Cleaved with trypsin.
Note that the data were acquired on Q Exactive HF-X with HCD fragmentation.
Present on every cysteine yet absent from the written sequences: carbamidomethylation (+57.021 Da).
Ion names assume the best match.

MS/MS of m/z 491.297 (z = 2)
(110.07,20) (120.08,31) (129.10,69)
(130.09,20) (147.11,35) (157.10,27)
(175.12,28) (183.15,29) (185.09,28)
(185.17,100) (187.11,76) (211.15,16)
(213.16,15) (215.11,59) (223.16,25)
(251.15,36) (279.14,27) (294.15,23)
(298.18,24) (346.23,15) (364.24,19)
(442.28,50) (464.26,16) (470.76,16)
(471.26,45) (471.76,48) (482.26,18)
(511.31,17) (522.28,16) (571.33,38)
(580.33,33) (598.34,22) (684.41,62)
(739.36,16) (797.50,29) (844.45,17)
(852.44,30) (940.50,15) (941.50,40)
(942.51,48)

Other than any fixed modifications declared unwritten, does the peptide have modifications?
No modifications to list.

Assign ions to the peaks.
684.41 [y6]; 442.28 [y4]; 571.33 [y5]; 797.50 [y7]; 185.09 [b2]; 175.12 [y1]; 157.10 [a2]; 298.18 [b3]

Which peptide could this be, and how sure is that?
SPIIEPIGR (99%)
Likely interfering peptide: HIIFSVANQAVM[Oxidation]K (3+), giving 147.11 [y1]; 251.15 [b2]; 294.15 [y2]; 364.24 [b3]; 464.26 [y4]; 511.31 [b4]; 598.34 [b5]